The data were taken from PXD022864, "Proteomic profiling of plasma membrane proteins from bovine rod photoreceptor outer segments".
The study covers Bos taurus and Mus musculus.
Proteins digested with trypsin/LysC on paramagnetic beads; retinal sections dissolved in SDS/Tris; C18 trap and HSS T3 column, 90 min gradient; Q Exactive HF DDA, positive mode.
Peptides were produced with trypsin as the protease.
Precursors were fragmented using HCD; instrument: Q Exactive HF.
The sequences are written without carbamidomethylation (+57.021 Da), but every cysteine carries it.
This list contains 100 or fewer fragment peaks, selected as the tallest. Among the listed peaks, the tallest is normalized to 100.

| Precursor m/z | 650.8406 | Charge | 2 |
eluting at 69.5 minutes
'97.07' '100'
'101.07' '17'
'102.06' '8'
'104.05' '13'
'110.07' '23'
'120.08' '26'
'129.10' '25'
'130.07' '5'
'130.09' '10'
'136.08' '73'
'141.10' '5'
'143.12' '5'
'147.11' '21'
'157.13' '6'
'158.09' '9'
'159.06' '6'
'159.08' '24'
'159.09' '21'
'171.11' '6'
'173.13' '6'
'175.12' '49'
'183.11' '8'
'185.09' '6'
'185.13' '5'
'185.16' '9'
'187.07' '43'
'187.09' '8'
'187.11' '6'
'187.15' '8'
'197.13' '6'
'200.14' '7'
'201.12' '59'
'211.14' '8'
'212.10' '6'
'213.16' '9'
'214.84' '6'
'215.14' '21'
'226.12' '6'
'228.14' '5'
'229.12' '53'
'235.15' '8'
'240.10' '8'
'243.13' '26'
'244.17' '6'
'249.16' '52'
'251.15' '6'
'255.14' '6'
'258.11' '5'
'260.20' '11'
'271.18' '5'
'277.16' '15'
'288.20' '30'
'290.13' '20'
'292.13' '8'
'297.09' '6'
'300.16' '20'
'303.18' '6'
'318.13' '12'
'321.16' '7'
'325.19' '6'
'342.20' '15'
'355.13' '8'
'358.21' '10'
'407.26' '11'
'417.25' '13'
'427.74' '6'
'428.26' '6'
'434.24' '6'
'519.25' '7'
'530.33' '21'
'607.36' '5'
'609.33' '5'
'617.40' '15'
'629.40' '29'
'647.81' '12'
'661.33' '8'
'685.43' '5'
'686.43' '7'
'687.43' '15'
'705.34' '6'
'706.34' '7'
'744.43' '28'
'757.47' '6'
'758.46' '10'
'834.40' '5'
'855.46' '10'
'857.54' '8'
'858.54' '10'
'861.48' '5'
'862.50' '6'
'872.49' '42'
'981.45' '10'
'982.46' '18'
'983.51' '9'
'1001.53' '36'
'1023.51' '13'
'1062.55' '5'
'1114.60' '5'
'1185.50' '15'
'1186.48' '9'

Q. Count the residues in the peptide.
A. The peptide has 11 residues.

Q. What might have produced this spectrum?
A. DALEQDVLELR
Estimated confidence: secure
Alternatives: none

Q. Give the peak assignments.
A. 101.07 imm. Q | 102.06 imm. E | 158.09 y_1-NH3 | 159.08 a_2 | 175.12 y_1 | 187.07 b_2 | 271.18 y_2-NH3 | 288.20 y_2 | 300.16 b_3 | 342.20 int(VLE) | 417.25 y_3 | 427.74 y_7-H2O++ | 530.33 y_4 | 629.40 y_5 | 744.43 y_6 | 855.46 y_7-NH3 | 872.49 y_7 | 1001.53 y_8 | 1114.60 y_9